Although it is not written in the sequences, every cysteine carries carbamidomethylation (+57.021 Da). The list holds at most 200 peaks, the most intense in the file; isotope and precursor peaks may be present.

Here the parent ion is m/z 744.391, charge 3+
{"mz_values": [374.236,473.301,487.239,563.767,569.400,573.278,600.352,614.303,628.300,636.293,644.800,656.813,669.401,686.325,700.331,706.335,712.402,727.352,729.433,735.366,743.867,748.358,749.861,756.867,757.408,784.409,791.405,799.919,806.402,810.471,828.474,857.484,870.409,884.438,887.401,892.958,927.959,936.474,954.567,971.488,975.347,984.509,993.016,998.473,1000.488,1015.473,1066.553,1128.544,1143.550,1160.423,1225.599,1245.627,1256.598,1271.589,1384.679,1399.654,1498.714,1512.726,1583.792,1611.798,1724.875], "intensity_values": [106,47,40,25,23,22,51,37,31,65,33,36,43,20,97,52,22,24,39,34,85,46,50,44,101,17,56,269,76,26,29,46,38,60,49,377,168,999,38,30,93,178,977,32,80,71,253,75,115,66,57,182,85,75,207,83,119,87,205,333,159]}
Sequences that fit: {"VFLSWGRPSSEQQQQVINK": "99%"}
Calculated mass: 2230.1495 Da
Order not fixed by the main ion series: G6-Q12, I17-K19
Fragment matches: 936.474 is y16++; 993.016 is y17++; 892.958 is y15++; 799.919 is y14++; 1066.553 is y18++; 984.509 is y17-NH3++; 927.959 is y16-NH3++; 374.236 is y3+; 884.438 is y15-NH3++; 791.405 is y14-NH3++; 473.301 is y4+; 857.484 is y7+; 487.239 is internal-SWGR; 729.433 is y6+; 712.402 is y6-NH3+

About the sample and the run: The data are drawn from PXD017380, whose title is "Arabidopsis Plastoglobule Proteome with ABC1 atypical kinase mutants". The sample under study is from Arabidopsis thaliana. Sample conditions: strain: Col-0; time: 2.5 weeks growth; medium: soil, 16 hour photoperiod. enzyme=trypsin. Recorded on Q Exactive.